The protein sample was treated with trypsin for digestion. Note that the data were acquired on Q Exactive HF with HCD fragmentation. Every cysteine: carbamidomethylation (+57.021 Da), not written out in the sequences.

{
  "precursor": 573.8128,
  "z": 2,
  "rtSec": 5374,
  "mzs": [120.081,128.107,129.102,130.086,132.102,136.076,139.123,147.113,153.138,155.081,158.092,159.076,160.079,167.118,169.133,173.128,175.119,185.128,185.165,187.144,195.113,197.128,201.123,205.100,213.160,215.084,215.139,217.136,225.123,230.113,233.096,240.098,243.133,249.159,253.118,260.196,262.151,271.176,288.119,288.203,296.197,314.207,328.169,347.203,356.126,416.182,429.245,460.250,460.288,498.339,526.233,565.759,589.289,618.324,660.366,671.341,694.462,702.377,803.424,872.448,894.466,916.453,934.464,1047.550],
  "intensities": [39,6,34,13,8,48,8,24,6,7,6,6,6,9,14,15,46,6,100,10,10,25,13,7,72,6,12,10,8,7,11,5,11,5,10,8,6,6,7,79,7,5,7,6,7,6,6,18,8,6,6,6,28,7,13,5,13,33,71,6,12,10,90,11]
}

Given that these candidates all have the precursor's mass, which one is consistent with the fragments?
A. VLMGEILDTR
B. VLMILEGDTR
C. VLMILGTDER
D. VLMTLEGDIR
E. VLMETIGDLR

Which one? D, VLMTLEGDIR. Per candidate, the matched b and y ions number 5 for A, 5 for B, 5 for C, 9 for D and 7 for E.

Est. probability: 99%
Peaks accounted for: 158.092: y1-NH3; 175.119: y1; 185.165: a2; 187.144: internal TL-CO; 197.128: internal TL-H2O; 205.100: internal MT-CO; 213.160: b2; 215.084: internal MT-H2O; 215.139: internal TL; 225.123: internal LE-H2O; 233.096: internal MT; 243.133: internal LE; 271.176: y2-NH3; 288.203: y2; 460.250: y4; 589.289: y5; 702.377: y6; 803.424: y7; 916.453: y8-H2O; 934.464: y8; 1047.550: y9